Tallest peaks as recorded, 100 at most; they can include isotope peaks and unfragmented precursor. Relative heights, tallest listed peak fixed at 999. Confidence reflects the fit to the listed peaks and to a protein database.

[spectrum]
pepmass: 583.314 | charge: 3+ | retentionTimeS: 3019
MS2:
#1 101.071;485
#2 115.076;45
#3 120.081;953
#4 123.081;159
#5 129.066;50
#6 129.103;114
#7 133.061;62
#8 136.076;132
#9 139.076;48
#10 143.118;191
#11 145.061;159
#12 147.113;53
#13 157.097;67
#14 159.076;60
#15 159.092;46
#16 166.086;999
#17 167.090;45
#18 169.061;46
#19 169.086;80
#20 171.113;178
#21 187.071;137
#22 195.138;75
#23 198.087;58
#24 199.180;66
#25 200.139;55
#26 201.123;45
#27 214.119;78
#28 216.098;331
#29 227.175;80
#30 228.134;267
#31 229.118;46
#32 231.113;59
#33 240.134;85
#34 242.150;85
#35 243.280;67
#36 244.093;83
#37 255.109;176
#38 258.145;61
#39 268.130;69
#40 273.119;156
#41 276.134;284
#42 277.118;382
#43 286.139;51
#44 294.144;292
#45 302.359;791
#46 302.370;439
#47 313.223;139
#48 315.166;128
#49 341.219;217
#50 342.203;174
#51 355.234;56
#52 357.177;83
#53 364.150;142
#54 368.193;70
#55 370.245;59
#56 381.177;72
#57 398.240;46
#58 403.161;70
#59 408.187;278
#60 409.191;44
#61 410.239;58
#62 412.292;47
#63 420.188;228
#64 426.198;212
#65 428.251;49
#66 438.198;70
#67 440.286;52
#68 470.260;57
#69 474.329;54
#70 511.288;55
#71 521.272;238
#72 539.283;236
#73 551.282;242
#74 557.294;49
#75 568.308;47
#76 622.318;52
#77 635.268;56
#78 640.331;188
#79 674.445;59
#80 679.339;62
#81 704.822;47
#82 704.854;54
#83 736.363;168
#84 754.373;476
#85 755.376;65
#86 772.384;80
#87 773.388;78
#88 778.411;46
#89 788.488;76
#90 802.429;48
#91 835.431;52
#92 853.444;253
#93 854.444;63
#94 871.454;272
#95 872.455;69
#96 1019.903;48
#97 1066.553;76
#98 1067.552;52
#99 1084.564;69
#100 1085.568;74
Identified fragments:
- 166.086: y1
- 294.144: y2
- 381.177: y3
- 438.198: y4
- 551.282: y5
- 778.411: y8
- 187.071: b2
- 286.139: b3
- 557.294: b6
- 772.384: b9
- 871.454: b10
- 1084.564: b13
- 276.134: y2-H2O
- 277.118: y2-NH3
- 364.150: y3-NH3
- 420.188: y4-H2O
- 169.061: b2-H2O
- 268.130: b3-H2O
- 426.198: b5-H2O
- 539.283: b6-H2O
- 640.331: b7-H2O
- 754.373: b9-H2O
- 853.444: b10-H2O
- 1066.553: b13-H2O
- 159.076: a2
- 258.145: a3
- 129.103: int. GV-CO
- 143.118: int. GL-CO
- 145.061: int. GS
- 157.097: int. GV
- 171.113: int. GL
- 198.087: int. SQ-H2O
- 199.180: int. LL-CO
- 214.119: int. GVG
- 216.098: int. SQ
- 227.175: int. LL
- 228.134: int. GGL
- 255.109: int. GSQ-H2O
- 273.119: int. GSQ
- 315.166: int. GVGT
- 341.219: int. GGLL
- 101.071: imm Q
- 120.081: imm F
- 167.090: y1 iso1
- 755.376: b9-H2O iso1
- 773.388: b9 iso1
- 854.444: b10-H2O iso1
- 872.455: b10 iso1
- 1067.552: b13-H2O iso1
- 1085.568: b13 iso1
Match: EGVGTITGGVVGGLLGSQF (confidence 99%)
Calculated monoisotopic mass: 1746.9152 Da
Intensity explained: 65%
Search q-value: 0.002
Residues the ladder does not order: E1-G2, G4-I6, T7-G9

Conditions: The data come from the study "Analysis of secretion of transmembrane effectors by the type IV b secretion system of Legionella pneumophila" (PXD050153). Source organism: Legionella pneumophila. Protein cleavage by trypsin. Instrument: Q Exactive, HCD.